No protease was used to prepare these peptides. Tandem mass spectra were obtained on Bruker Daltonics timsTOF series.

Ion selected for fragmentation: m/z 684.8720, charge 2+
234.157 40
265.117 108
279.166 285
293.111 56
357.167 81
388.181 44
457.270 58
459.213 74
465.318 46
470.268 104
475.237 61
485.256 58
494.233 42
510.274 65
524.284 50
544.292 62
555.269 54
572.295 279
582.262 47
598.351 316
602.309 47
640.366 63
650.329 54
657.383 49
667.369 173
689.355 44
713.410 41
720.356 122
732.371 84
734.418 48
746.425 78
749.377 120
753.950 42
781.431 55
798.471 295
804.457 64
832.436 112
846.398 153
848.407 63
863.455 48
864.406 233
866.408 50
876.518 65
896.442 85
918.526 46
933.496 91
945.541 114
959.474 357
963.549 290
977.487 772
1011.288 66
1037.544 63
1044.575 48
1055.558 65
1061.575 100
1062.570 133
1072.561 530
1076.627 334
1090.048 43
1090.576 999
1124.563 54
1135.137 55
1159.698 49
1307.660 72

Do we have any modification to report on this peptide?
Nope.

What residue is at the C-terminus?
Leucine or isoleucine, written L/I.

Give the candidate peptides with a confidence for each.
EYLSKQDLLFL (prob. 99%)

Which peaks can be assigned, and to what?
{"a2": 265.12, "y2": 279.17, "b2": 293.11, "b3-H2O": 388.18, "LSKQ internal": 457.27, "SKQD internal": 459.21, "b6": 749.38, "b7-H2O": 846.40, "b7": 864.41, "y7": 876.52, "y8-H2O": 945.54, "b8-H2O": 959.47, "y8": 963.55, "b8": 977.49, "a9": 1062.57, "b9-H2O": 1072.56, "y9": 1076.63, "b9": 1090.58}